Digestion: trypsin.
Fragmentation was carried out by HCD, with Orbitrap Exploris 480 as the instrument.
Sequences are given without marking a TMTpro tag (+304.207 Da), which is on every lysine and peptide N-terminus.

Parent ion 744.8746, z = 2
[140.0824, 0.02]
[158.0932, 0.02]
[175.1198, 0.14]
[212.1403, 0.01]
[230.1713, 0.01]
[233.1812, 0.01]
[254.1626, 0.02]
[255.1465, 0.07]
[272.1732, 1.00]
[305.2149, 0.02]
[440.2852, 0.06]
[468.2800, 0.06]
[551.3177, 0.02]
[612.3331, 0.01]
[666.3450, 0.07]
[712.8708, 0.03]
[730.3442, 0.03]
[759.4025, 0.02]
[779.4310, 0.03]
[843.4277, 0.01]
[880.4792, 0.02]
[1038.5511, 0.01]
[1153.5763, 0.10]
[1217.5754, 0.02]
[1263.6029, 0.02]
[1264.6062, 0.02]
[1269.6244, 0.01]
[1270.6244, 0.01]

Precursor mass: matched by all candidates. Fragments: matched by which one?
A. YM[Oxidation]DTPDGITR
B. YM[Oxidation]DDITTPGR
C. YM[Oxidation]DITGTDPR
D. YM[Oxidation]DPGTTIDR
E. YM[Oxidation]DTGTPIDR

C, which is YM[Oxidation]DITGTDPR.

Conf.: 0.99
Ions assigned:
175.1198  y1
272.1732  y2
759.4025  y7
468.2800  b1
730.3442  b3
843.4277  b4
1217.5754  b8
158.0932  y1-NH3
254.1626  y2-H2O
255.1465  y2-NH3
551.3177  b2-CH4SO
666.3450  b3-CH4SO
779.4310  b4-CH4SO
880.4792  b5-CH4SO
1038.5511  b7-CH4SO
1153.5763  b8-CH4SO
440.2852  a1
712.8708  precursor-CH4SO^2
305.2149  whole tag